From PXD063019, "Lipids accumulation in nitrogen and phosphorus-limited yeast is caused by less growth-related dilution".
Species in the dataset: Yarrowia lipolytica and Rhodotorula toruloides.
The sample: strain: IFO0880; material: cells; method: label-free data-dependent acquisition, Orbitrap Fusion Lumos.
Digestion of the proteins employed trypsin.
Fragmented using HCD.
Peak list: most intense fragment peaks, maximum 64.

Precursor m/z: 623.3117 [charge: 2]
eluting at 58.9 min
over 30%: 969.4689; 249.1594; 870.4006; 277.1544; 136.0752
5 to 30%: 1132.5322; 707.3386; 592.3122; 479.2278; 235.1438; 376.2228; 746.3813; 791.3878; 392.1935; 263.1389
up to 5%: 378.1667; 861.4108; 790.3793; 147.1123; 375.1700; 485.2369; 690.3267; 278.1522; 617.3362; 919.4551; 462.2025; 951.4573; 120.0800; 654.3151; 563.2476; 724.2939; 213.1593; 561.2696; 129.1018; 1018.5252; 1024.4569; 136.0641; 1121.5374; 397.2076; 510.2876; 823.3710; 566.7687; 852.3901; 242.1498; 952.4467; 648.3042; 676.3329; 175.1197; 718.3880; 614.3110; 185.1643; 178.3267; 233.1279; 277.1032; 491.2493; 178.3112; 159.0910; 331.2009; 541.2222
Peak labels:
129.1018	y1-18
136.0752	Imm-Y
147.1123	y1
235.1438	int(YV-28)
249.1594	a2
263.1389	int(YV)
277.1544	b2
278.1522	y2
375.1700	y3-17
376.2228	b3
378.1667	int(VYD)
392.1935	y3
462.2025	y4-17
479.2278	y4
485.2369	y8^2
491.2493	int(VYDI)
566.7687	y9^2
592.3122	y5
614.3110	precursor-18^2
654.3151	b5
707.3386	y6
852.3901	y7-18
870.4006	y7
952.4467	y8-17
969.4689	y8
1132.5322	y9
Candidates, best first:
1) IYVYDISNMK | 0.99
PTMs: none | Elemental formula: C57H88N12O17S | Precursor mass error: -1.8 ppm | Matched intensity: 88% | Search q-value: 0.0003 | Measured neutral mass: 1244.609 Da